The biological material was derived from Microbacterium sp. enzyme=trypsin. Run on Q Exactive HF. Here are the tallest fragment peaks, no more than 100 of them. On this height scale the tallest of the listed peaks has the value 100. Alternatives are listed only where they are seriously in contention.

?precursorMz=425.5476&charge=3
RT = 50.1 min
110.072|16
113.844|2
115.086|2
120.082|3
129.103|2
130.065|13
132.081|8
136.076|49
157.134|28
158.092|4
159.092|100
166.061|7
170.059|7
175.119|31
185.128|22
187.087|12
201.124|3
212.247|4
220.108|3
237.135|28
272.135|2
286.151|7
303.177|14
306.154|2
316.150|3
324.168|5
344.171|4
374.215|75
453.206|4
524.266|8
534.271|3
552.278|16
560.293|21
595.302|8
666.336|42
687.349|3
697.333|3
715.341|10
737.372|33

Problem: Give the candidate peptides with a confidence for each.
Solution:
1. VHSIDYWAQR, high, 99%

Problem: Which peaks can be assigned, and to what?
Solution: imm(H) 110.07, imm(Y) 136.08, y1-NH3 158.09, imm(W) 159.09, y1 175.12, internal-SI 201.12, b2 237.14, y4-NH3 2+ 272.14, y2-NH3 286.15, y2 303.18, b3-H2O 306.15, internal-SID 316.15, b3 324.17, y3 374.22, internal-HSID 453.21, b5-H2O 534.27, b5 552.28, y4 560.29, a6 687.35, b6-H2O 697.33, b6 715.34

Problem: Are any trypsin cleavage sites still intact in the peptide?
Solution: None were missed.

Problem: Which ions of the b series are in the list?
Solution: b2, b3, b5 and b6.